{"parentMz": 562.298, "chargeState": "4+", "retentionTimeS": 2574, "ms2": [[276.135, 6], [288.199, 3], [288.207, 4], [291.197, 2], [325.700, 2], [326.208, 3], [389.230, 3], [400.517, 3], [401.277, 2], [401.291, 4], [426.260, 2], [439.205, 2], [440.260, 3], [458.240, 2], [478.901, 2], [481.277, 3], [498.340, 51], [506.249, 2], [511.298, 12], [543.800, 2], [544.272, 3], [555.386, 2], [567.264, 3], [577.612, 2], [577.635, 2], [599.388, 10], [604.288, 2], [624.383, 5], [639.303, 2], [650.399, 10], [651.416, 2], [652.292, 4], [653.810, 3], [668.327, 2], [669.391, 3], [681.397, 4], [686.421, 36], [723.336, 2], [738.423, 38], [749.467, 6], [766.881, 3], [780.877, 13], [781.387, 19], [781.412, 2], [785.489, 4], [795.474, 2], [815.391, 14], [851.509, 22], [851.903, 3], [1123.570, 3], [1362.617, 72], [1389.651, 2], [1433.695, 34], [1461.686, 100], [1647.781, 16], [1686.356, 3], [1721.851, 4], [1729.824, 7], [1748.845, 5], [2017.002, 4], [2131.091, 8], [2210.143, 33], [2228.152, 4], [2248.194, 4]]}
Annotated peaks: 288.207: y2 +IR | 401.291: y3 +L | 498.340: y4 +P | 599.388: y5 +T | 686.421: y6 +S | 785.489: y7 +V | 604.288: b4 | 567.264: b8^2 | 1362.617: b11 +TAG | 1461.686: b12 +V | 780.877: b13^2 +V | 1647.781: b14 +S | 1748.845: b15 +T | 291.197: y5-H2O^2 | 669.391: y6-NH3 | 815.391: b14-H2O^2 | 1433.695: a12
Peptide: WFRNDREETAGVVSTPLIR (confidence 0.99)
PTMs: none; Elemental formula: C99H156N30O30; Monoisotopic mass: 2245.1604 Da; Intensity explained: 59%; Bonds covered: 9 of 18; Order not shown by the fragments: W1-N4, D5-E8, T9-G11, I18-R19

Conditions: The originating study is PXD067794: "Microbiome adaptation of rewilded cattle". Sample: Bos taurus. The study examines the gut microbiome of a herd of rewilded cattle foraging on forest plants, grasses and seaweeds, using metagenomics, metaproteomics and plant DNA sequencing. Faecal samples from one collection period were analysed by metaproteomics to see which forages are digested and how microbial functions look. Experimental condition: material: feces; setting: rewilded free-ranging herd, forest and coastal foraging; extract: microbial cell protein, in-gel tryptic digest. Digestion of the proteins employed trypsin. MS/MS acquired on timsTOF Pro.